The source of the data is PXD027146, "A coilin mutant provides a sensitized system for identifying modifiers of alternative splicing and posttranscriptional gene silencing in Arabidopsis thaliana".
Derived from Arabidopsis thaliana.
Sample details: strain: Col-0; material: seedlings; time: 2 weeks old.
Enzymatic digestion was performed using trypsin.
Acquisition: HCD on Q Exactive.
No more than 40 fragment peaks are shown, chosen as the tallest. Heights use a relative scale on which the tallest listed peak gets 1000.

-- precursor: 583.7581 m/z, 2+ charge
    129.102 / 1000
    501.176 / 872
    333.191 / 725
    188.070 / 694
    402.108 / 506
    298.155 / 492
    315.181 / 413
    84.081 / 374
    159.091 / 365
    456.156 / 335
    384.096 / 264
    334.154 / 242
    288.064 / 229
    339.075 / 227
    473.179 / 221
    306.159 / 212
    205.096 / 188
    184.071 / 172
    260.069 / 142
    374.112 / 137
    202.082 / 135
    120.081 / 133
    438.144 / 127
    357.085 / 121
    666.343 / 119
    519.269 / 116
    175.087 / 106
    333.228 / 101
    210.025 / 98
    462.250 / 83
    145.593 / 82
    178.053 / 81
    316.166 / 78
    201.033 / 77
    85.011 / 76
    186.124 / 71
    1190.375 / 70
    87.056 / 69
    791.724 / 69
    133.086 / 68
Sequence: C(+39.99)GSNVFWKW - 75%
Assigned peaks:
mz,ion
501.176,b5
333.191,y2
402.108,b4
315.181,y2-H2O
84.081,K-NH3 immonium
159.091,W immonium
384.096,b4-H2O
288.064,b3
473.179,a5
205.096,y1
260.069,a3
374.112,a4
120.081,F immonium
666.343,y4
519.269,y3
462.250,int FWK
316.166,y2-NH3
201.033,b2
87.056,N immonium